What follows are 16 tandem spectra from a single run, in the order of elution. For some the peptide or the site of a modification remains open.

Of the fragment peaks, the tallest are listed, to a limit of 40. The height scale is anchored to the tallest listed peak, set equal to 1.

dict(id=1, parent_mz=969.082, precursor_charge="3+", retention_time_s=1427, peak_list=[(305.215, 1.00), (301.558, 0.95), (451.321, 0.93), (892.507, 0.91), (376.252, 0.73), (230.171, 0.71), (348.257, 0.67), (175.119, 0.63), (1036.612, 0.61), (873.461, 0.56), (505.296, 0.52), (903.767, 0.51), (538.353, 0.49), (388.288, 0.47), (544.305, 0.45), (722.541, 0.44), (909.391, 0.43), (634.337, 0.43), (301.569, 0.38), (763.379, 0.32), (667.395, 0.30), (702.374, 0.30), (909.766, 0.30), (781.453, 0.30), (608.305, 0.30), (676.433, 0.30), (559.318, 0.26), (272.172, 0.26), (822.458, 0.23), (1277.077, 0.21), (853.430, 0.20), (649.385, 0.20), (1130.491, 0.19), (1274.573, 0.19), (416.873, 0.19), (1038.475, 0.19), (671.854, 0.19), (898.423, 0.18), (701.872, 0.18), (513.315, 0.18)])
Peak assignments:
- y1, 451.321
- y2, 538.353
- y3, 667.395
- y5, 892.507
- y7 2+, 608.305
- b1, 376.252
- b2, 505.296
- b3, 634.337
- b4, 763.379
- y3-H2O, 649.385
- y7-H3PO4 2+, 559.318
- a1, 348.257
- cleaved tag, 305.215
Best match: [TMTpro]-AEEEGGS[Phospho]EEEGSDRS[Phospho]PQESK[TMTpro]
Confidence: 0.70
Runners-up: [TMTpro]-AEEEGGSEEEGS[Phospho]DRS[Phospho]PQESK[TMTpro] [0.20]
These differ only in where the modification sits.

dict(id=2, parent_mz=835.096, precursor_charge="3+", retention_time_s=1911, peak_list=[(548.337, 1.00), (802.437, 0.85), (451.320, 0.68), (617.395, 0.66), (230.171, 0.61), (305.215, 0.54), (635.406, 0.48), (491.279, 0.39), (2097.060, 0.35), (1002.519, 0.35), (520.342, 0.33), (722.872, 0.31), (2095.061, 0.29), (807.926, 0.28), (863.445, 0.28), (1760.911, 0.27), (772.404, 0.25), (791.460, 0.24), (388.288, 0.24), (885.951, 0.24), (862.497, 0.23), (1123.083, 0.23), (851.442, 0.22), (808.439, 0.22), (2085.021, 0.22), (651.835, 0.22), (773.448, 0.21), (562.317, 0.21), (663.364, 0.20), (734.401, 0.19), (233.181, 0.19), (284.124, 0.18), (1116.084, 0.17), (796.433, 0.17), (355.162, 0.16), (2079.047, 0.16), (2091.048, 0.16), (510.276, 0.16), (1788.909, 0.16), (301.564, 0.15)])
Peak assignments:
- y1, 451.320
- y3, 635.406
- b2, 491.279
- b3, 562.317
- b4, 663.364
- b5, 734.401
- b6, 863.445
- b7 2+, 510.276
- b10 2+, 651.835
- b12 2+, 722.872
- b13 2+, 772.404
- b14 2+, 807.926
- b15 2+, 851.442
- y2-H2O, 520.342
- y3-H2O, 617.395
- y5-H3PO4, 791.460
- y6-H3PO4, 862.497
- b7-NH3, 1002.519
- b16-H3PO4 2+, 885.951
- p-H3PO4 3+, 802.437
- int(PGE), 284.124
- int(PGEA), 355.162
- cleaved tag, 305.215
Best match: [TMTpro]-GEATAERPGEAAVASS[Phospho]PSK[TMTpro]
Confidence: 0.95
Bond coverage: 13 of 18

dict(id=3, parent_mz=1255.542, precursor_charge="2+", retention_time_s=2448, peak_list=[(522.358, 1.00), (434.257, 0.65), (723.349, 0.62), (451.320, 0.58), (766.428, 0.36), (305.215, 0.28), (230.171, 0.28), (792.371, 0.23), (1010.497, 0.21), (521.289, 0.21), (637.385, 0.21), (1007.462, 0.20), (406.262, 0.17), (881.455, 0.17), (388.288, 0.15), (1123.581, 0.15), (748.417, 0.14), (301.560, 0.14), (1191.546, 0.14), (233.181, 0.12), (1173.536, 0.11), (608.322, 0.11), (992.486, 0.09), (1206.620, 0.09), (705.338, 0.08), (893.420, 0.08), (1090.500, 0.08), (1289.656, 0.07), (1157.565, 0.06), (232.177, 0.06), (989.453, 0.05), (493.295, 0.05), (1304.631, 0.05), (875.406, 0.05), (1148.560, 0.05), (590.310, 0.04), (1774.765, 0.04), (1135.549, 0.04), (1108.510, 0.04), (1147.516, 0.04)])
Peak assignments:
- y1, 451.320
- y2, 522.358
- y3, 637.385
- y4, 766.428
- y5, 881.455
- y6, 1010.497
- y7, 1123.581
- b1, 434.257
- b2, 521.289
- b3, 608.322
- b4, 723.349
- y4-H2O, 748.417
- y6-H2O, 992.486
- y8-H3PO4, 1206.620
- b3-H2O, 590.310
- b4-H2O, 705.338
- b5-H3PO4, 792.371
- b6-H3PO4, 893.420
- b7-H3PO4, 1007.462
- b8-H3PO4, 1108.510
- a1, 406.262
- a2, 493.295
- cleaved tag, 305.215
Best match: [TMTpro]-ESSDS[Phospho]TNTT[Phospho]IEDEDAK[TMTpro]
Confidence: 0.40
Runners-up: [TMTpro]-ESSDST[Phospho]NTT[Phospho]IEDEDAK[TMTpro] [0.30]; [TMTpro]-ESSDSTNT[Phospho]T[Phospho]IEDEDAK[TMTpro] [0.25]
These differ only in where the modification sits.

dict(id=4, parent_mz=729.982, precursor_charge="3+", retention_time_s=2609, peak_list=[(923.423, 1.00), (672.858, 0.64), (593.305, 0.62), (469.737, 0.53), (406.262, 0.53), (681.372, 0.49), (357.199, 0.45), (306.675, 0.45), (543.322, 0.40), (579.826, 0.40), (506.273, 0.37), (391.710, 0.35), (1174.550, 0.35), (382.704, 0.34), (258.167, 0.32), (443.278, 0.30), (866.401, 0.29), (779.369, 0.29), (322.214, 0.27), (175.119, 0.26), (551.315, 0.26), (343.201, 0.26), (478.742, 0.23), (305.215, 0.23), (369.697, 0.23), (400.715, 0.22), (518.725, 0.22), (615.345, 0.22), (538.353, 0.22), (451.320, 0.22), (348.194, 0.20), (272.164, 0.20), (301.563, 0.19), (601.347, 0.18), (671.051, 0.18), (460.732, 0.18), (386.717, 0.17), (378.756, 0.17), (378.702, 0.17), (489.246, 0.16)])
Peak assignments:
- y1, 175.119
- y4, 506.273
- y5, 593.305
- y7, 779.369
- y8, 866.401
- y9, 923.423
- b1, 406.262
- b2, 543.322
- b2 2+, 272.164
- y4-NH3, 489.246
- b3-H3PO4 2+, 306.675
- b4-H3PO4 2+, 357.199
- b5-H3PO4 2+, 400.715
- cleaved tag, 305.215
Best match: [TMTpro]-THS[Phospho]TSS[Phospho]SIGSGESPFSR
Confidence: 0.40
Runners-up: [TMTpro]-THS[Phospho]TSSS[Phospho]IGSGESPFSR [0.40]; [TMTpro]-THST[Phospho]SSS[Phospho]IGSGESPFSR [0.05]; [TMTpro]-THST[Phospho]SS[Phospho]SIGSGESPFSR [0.05]
These differ only in where the modification sits.

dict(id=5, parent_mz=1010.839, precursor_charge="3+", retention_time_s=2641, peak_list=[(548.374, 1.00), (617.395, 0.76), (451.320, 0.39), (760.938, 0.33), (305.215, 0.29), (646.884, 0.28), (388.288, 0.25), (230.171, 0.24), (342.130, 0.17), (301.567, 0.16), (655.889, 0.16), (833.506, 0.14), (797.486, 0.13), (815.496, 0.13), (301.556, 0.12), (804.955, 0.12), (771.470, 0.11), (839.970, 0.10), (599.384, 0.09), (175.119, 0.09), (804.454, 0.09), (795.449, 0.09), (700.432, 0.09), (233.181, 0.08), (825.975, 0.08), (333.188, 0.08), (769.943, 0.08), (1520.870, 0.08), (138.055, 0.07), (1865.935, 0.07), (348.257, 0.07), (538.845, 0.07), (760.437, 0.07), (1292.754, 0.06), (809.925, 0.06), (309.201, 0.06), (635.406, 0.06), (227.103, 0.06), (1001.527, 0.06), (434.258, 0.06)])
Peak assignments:
- y1, 451.320
- y2, 548.374
- b8 2+, 809.925
- y3-H3PO4, 617.395
- y3-H3PO4 2+, 309.201
- y5-H3PO4, 815.496
- b4-H3PO4 2+, 538.845
- b6-H3PO4, 1292.754
- b6-H3PO4 2+, 646.884
- b8-H3PO4, 1520.870
- b8-H3PO4 2+, 760.938
- b9-H3PO4 2+, 804.454
- b10-H3PO4 2+, 839.970
- int(PE), 227.103
- int(PED), 342.130
- cleaved tag, 305.215
- b9-H3PO4 2+ isotope, 804.955
Best match: [TMTpro]-RK[TMTpro]NS[Phospho]TDLDSAPEDPTS[Phospho]PK[TMTpro]
Confidence: 0.65
Runners-up: [TMTpro]-RK[TMTpro]NS[Phospho]TDLDSAPEDPT[Phospho]SPK[TMTpro] [0.25]
These differ only in where the modification sits.

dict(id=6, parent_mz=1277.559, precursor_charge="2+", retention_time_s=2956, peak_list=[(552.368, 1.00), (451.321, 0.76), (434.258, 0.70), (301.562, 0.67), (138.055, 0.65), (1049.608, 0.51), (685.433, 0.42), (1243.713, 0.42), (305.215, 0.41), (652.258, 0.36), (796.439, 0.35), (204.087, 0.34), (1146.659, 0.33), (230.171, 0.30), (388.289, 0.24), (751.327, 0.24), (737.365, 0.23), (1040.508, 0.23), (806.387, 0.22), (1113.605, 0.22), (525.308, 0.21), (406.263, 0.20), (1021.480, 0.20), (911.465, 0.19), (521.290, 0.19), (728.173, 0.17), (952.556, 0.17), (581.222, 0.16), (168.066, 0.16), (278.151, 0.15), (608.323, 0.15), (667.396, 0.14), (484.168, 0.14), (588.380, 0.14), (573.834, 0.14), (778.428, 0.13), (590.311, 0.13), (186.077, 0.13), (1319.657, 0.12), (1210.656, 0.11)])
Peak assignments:
- y1, 451.321
- y2, 552.368
- y3, 667.396
- y4, 796.439
- y5, 911.465
- y6, 1040.508
- b1, 434.258
- b2, 521.290
- b3, 608.323
- b4, 737.365
- y4-H2O, 778.428
- b3-H2O, 590.311
- b5-H3PO4, 806.387
- b7-H3PO4, 1021.480
- a1, 406.263
- cleaved tag, 305.215
Best match: [TMTpro]-ESSES[Phospho]TNTT[Phospho]IEDEDTK[TMTpro]
Confidence: 0.30
Runners-up: [TMTpro]-ESSES[Phospho]TNT[Phospho]TIEDEDTK[TMTpro] [0.25]; [TMTpro]-ESSEST[Phospho]NTT[Phospho]IEDEDTK[TMTpro] [0.15]; [TMTpro]-ESSEST[Phospho]NT[Phospho]TIEDEDTK[TMTpro] [0.10]; other [0.20]
These differ only in where the modification sits.

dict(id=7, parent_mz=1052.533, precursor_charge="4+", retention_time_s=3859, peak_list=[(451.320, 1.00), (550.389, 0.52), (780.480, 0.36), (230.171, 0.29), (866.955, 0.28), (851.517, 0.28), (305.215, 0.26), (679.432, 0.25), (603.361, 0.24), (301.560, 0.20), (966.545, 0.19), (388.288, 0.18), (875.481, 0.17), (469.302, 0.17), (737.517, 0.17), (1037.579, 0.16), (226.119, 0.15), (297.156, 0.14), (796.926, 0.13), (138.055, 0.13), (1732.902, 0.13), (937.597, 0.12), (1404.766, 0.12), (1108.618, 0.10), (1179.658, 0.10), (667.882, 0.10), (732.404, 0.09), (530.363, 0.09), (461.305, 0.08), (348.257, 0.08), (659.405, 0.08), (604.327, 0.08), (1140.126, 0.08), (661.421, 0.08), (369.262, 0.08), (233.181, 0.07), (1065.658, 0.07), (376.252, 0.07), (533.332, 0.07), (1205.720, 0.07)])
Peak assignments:
- y1, 451.320
- y2, 550.389
- y3, 679.432
- y4, 780.480
- y5, 851.517
- y6, 966.545
- y7, 1037.579
- y8, 1108.618
- y9, 1179.658
- y11, 1404.766
- y16 2+, 1140.126
- b1, 737.517
- b1 2+, 369.262
- b3, 937.597
- b3 2+, 469.302
- b5, 1065.658
- b5 2+, 533.332
- y3-H2O, 661.421
- b7-H3PO4, 1205.720
- b7-H3PO4 2+, 603.361
- b8-H3PO4 2+, 667.882
- b9-H3PO4 2+, 732.404
- b10-H3PO4 2+, 796.926
- int(PQ), 226.119
- int(PQA), 297.156
- int(PK[TMTpro]), 530.363
- int(PK[TMTpro]E), 659.405
- int(PK[TMTpro]ESE), 875.481
- cleaved tag, 305.215
Best match: [TMTpro]-K[TMTpro]AEGAGT[Phospho]EEEGT[Phospho]PK[TMTpro]ESEPQAAADATEVK[TMTpro]
Confidence: 0.95
Runners-up: [TMTpro]-K[TMTpro]AEGAGT[Phospho]EEEGTPK[TMTpro]ES[Phospho]EPQAAADATEVK[TMTpro] [0.05]
These differ only in where the modification sits.
Bond coverage: 14 of 27

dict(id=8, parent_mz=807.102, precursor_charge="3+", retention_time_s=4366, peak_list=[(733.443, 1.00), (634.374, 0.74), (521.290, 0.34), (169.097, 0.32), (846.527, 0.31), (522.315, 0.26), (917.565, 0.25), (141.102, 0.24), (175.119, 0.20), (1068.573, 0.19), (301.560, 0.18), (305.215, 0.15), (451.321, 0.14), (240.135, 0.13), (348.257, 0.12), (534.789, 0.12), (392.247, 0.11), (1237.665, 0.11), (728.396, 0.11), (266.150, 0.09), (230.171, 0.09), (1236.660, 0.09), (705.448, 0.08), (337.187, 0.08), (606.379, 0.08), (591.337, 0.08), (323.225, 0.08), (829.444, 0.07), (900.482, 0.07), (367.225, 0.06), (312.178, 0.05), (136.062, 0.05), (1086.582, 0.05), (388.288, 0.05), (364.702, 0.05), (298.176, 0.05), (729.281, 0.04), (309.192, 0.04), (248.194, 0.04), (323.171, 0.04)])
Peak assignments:
- y1, 175.119
- y2, 312.178
- y4, 522.315
- b1, 392.247
- b2, 521.290
- b3, 634.374
- b4, 733.443
- b5, 846.527
- b6, 917.565
- y5-H3PO4, 591.337
- y6-H3PO4, 728.396
- y6-H3PO4 2+, 364.702
- y7-H3PO4, 829.444
- y8-H3PO4, 900.482
- y10-H3PO4, 1068.573
- y10-H3PO4 2+, 534.789
- y12-H3PO4, 1236.660
- a3, 606.379
- a4, 705.448
- int(AP-CO), 141.102
- int(AP), 169.097
- int(APA), 240.135
- int(PAP), 266.150
- int(APAP), 337.187
- cleaved tag, 305.215
- y12-H3PO4 isotope, 1237.665
Best match: [TMTpro]-SELVLAPAPAPAATHS[Phospho]PLHR
Confidence: 0.99
Bond coverage: 9 of 19

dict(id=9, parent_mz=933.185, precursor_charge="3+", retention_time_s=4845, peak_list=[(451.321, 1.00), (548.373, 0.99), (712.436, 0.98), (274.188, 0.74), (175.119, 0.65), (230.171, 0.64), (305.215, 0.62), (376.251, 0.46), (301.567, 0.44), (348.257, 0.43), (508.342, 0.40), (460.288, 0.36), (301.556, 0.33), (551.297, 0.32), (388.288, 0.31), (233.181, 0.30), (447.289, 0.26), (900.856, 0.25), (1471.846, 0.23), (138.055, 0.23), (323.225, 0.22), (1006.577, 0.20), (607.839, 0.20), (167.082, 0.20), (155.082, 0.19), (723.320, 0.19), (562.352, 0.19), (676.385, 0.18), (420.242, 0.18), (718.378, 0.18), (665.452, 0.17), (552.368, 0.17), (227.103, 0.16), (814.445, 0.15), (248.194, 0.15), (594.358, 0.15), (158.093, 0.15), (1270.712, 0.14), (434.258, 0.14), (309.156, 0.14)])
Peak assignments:
- y1, 175.119
- y2, 274.188
- y6, 712.436
- b1, 376.251
- b2, 447.289
- b3, 594.358
- y1-NH3, 158.093
- y10-H3PO4, 1471.846
- a1, 348.257
- cleaved tag, 305.215
Best match: [TMTpro]-AAFSK[TMTpro]DES[Phospho]K[TMTpro]EPIVEVR
Confidence: 0.65
Runners-up: [TMTpro]-AAFS[Phospho]K[TMTpro]DESK[TMTpro]EPIVEVR [0.20]
These differ only in where the modification sits.

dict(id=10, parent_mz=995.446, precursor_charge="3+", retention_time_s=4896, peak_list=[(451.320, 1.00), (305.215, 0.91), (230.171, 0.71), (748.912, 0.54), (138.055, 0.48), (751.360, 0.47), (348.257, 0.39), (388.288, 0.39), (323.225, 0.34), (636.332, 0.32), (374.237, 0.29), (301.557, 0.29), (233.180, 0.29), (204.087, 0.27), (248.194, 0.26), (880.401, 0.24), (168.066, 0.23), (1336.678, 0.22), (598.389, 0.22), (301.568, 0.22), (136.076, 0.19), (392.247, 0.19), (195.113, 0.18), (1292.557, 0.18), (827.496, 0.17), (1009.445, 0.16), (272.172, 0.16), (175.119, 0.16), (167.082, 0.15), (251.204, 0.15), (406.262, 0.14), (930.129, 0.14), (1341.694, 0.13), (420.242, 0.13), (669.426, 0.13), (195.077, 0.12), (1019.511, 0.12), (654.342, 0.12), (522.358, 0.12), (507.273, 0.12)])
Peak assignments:
- y1, 451.320
- y2, 598.389
- y3, 669.426
- y5, 827.496
- y12 2+, 748.912
- y17-H3PO4 2+, 1019.511
- b3-H3PO4, 636.332
- b4-H3PO4, 751.360
- b5-H3PO4, 880.401
- b6-H3PO4, 1009.445
- cleaved tag, 305.215
Best match: [TMTpro]-S[Phospho]FDDEES[Phospho]VDGNRPSSAASAFK[TMTpro]
Confidence: 0.75
Runners-up: [TMTpro]-S[Phospho]FDDEESVDGNRPSS[Phospho]AASAFK[TMTpro] [0.05]; [TMTpro]-S[Phospho]FDDEESVDGNRPS[Phospho]SAASAFK[TMTpro] [0.05]
These differ only in where the modification sits.

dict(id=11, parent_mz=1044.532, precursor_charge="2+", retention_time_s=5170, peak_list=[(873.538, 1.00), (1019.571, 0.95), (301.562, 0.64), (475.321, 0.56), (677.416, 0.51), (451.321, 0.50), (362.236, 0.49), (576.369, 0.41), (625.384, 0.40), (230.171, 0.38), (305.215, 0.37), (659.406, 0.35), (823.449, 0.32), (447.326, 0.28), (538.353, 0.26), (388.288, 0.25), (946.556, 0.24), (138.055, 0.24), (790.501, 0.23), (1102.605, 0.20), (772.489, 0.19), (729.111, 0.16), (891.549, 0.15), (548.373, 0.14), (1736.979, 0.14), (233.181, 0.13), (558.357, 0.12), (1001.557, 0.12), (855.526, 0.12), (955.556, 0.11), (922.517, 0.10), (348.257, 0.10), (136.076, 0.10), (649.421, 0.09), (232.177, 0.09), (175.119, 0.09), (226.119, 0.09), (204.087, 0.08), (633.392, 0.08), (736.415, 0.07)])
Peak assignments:
- y1, 451.321
- y2, 538.353
- y3, 625.384
- b1, 362.236
- b2, 475.321
- b3, 576.369
- b4, 677.416
- b5, 790.501
- y4-H2O, 736.415
- y5-H3PO4, 823.449
- y6-H3PO4, 922.517
- y7-H3PO4, 1019.571
- b3-H2O, 558.357
- b4-H2O, 659.406
- b5-H2O, 772.489
- b6-H3PO4, 873.538
- a2, 447.326
- a3, 548.373
- a4, 649.421
- cleaved tag, 305.215
Best match: [TMTpro]-GLTTLT[Phospho]PVS[Phospho]ESSK[TMTpro]
Confidence: 0.98
Bond coverage: 8 of 12

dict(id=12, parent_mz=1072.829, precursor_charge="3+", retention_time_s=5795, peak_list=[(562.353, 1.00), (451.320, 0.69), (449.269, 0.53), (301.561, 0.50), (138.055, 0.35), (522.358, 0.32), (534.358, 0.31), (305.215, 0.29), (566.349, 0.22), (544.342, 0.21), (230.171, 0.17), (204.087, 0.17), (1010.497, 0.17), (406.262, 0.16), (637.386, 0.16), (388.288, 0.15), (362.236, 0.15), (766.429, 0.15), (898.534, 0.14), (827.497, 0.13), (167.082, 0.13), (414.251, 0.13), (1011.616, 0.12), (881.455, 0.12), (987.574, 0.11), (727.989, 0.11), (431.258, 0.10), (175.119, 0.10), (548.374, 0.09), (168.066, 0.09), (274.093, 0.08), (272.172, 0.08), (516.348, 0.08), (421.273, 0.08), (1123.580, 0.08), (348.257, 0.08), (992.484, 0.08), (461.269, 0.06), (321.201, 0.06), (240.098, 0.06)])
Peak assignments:
- y1, 451.320
- y2, 522.358
- y3, 637.386
- y4, 766.429
- y5, 881.455
- y6, 1010.497
- y7, 1123.580
- b1, 362.236
- b2, 449.269
- b3, 562.353
- b6, 827.497
- b7, 898.534
- b8, 1011.616
- y6-H2O, 992.484
- b2-H2O, 431.258
- b3-H2O, 544.342
- a2, 421.273
- a3, 534.358
- cleaved tag, 305.215
Best match: [TMTpro]-GSLPPAALES[Phospho]SDS[Phospho]TNTTIEDEDAK[TMTpro]
Confidence: 0.15
Runners-up: [TMTpro]-GSLPPAALES[Phospho]S[Phospho]DSTNTTIEDEDAK[TMTpro] [0.15]; [TMTpro]-GSLPPAALES[Phospho]SDST[Phospho]NTTIEDEDAK[TMTpro] [0.10]; [TMTpro]-GSLPPAALESS[Phospho]DS[Phospho]TNTTIEDEDAK[TMTpro] [0.10]; other [0.50]
These differ only in where the modification sits.

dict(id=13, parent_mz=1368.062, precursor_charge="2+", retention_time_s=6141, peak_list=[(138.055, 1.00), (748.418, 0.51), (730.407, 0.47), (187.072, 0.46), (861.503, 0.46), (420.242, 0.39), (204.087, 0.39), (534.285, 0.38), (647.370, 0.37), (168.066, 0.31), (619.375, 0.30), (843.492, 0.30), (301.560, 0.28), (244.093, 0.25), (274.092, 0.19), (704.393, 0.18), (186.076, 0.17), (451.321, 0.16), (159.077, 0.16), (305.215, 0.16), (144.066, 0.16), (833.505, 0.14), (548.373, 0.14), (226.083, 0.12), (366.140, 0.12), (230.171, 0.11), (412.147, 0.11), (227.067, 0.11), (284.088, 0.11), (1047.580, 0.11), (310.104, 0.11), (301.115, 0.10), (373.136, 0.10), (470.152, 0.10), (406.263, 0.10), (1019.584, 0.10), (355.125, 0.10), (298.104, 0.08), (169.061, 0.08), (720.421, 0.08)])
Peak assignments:
- b1, 420.242
- b2, 534.285
- b3, 647.370
- b4, 748.418
- b5, 861.503
- b6, 1047.580
- y2-H2O, 244.093
- y3-H2O, 301.115
- b4-H2O, 730.407
- b5-H2O, 843.492
- a3, 619.375
- a4, 720.421
- a5, 833.505
- a6, 1019.584
- int(EGDA), 373.136
- cleaved tag, 305.215
Best match: [TMTpro]-DNLTLWT[Phospho]SENQGDEGDAGEGEN
Confidence: 0.60
Runners-up: [TMTpro]-DNLTLWTS[Phospho]ENQGDEGDAGEGEN [0.25]
These differ only in where the modification sits.

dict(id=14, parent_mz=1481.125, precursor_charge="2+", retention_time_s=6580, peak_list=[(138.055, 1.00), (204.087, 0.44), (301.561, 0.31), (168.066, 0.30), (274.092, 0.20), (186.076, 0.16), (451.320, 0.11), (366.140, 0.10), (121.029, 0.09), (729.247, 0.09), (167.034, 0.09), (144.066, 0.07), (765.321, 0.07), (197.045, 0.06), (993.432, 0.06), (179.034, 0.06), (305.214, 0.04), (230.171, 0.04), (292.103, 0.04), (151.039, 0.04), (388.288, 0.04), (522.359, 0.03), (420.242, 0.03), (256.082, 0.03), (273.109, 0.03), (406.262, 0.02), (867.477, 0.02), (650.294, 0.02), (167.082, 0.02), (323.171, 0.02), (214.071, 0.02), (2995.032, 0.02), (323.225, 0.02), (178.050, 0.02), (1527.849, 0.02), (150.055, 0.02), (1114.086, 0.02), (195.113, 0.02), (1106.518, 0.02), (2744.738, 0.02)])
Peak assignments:
- y1, 451.320
- y2, 522.359
- y5, 867.477
- b1, 420.242
- b3, 650.294
- b4, 765.321
- b6, 993.432
- b7, 1106.518
- cleaved tag, 305.214
Best match: [TMTpro]-DDDDIDLFGS[Phospho]DDEEESEEAK[TMTpro]
Confidence: 0.80
Runners-up: [TMTpro]-DDDDIDLFGSDDEEES[Phospho]EEAK[TMTpro] [0.05]
These differ only in where the modification sits.

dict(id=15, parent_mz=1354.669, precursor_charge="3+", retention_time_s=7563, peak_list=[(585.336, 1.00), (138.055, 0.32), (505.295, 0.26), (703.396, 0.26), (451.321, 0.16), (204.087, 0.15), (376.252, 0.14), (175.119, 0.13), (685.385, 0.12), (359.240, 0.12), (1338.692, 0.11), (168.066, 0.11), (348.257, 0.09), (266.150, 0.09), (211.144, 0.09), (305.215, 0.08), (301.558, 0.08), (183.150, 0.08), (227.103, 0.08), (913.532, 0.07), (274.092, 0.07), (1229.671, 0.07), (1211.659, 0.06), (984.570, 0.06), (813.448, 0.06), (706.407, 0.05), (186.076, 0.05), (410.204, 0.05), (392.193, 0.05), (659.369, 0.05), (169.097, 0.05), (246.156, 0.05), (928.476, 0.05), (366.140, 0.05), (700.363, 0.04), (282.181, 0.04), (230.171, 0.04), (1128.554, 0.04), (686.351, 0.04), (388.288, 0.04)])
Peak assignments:
- y1, 175.119
- y2, 246.156
- y3, 359.240
- y5, 585.336
- y6, 700.363
- y7, 813.448
- y8, 928.476
- y10, 1128.554
- y12, 1338.692
- b1, 376.252
- b2, 505.295
- b4, 703.396
- b6, 913.532
- b7, 984.570
- b10, 1229.671
- b4-H2O, 685.385
- b10-H2O, 1211.659
- a1, 348.257
- int(AP), 169.097
- int(PL-CO), 183.150
- int(PL), 211.144
- int(EP), 227.103
- int(APP), 266.150
- int(PLA), 282.181
- int(PPAGS), 410.204
- cleaved tag, 305.215
Best match: [TMTpro]-AEPTPLASSAPPAGSLYSS[Phospho]PVNSSAPLAEDIDPELAR
Confidence: 0.40
Runners-up: [TMTpro]-AEPTPLASSAPPAGSLYSSPVNSS[Phospho]APLAEDIDPELAR [0.10]; [TMTpro]-AEPTPLASSAPPAGSLYSSPVNS[Phospho]SAPLAEDIDPELAR [0.10]; [TMTpro]-AEPTPLASSAPPAGSLYS[Phospho]SPVNSSAPLAEDIDPELAR [0.10]; other [0.30]
These differ only in where the modification sits.

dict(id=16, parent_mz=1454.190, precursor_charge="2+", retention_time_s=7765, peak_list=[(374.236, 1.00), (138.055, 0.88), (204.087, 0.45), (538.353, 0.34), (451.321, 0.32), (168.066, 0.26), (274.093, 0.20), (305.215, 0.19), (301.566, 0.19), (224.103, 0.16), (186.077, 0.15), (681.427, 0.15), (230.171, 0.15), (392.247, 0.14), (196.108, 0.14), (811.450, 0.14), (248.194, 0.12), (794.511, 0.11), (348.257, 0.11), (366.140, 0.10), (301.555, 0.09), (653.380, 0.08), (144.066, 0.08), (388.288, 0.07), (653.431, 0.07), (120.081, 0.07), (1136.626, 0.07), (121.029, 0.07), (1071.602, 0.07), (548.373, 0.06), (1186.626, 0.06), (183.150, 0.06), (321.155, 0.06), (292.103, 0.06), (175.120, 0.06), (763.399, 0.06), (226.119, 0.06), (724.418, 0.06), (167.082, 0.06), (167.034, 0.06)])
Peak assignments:
- y1, 451.321
- y2, 538.353
- y3, 653.380
- y4, 724.418
- y5, 811.450
- y7, 1071.602
- y8, 1186.626
- b4-H3PO4, 681.427
- b5-H3PO4, 794.511
- Imm-F, 120.081
- cleaved tag, 305.215
Best match: [TMTpro]-S[Phospho]PPLLGSES[Phospho]PYEDFLSADSK[TMTpro]
Confidence: 0.55
Runners-up: [TMTpro]-S[Phospho]PPLLGS[Phospho]ESPYEDFLSADSK[TMTpro] [0.20]; [TMTpro]-S[Phospho]PPLLGSESPY[Phospho]EDFLSADSK[TMTpro] [0.10]
These differ only in where the modification sits.

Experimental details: Sample: Mus musculus. Recorded for this sample: material: brain. Peptides were generated by digestion with trypsin. The spectra come from Q Exactive HF, and fragmentation was by HCD.